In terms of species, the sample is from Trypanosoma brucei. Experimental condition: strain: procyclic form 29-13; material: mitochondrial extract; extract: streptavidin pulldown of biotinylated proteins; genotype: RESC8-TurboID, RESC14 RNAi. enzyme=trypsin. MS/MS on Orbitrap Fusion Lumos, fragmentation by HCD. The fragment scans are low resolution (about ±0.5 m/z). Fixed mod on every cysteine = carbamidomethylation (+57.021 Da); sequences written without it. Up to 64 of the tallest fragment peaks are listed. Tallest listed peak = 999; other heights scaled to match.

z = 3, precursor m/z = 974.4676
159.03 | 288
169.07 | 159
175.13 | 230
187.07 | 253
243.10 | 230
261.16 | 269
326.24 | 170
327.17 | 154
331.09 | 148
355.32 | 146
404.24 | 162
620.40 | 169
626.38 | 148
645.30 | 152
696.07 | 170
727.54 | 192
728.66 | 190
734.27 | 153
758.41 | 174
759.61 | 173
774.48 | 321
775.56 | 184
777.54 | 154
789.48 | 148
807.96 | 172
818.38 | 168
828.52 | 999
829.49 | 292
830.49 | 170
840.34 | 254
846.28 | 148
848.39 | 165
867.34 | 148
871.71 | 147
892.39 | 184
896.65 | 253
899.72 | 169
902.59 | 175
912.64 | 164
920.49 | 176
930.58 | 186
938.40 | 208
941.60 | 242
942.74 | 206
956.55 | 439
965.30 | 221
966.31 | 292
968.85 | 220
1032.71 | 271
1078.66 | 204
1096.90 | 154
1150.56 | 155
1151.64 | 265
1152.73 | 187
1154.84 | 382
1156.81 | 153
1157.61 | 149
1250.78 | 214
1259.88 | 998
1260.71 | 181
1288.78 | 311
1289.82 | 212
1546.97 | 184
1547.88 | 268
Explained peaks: 159.03 a2, 169.07 b2-H2O, 175.13 y1, 187.07 b2, 404.24 b4, 807.96 y22³⁺, 828.52 y8, 829.49 y8 iso1, 896.65 y16²⁺, 912.64 y25³⁺, 941.60 y9, 968.85 parent-H2O³⁺, 1032.71 y19²⁺, 1078.66 y10, 1154.84 y21²⁺, 1250.78 y23-H2O²⁺, 1259.88 y23²⁺, 1288.78 y12, 1289.82 y12 iso1
Rank 1: GEGCPLDESGQLECTPIHIPVSLAADR
Posterior probability: 99%
Runners-up: none close
PTMs: only the fixed ones; Formula: C122H197N35O44S2; Calculated monoisotopic mass: 2920.3695 Da; Bonds covered: 11 of 26; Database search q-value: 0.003; Protein match: Uncharacterized protein (Tb10.26.0530, Q389J8); Species: Trypanosoma brucei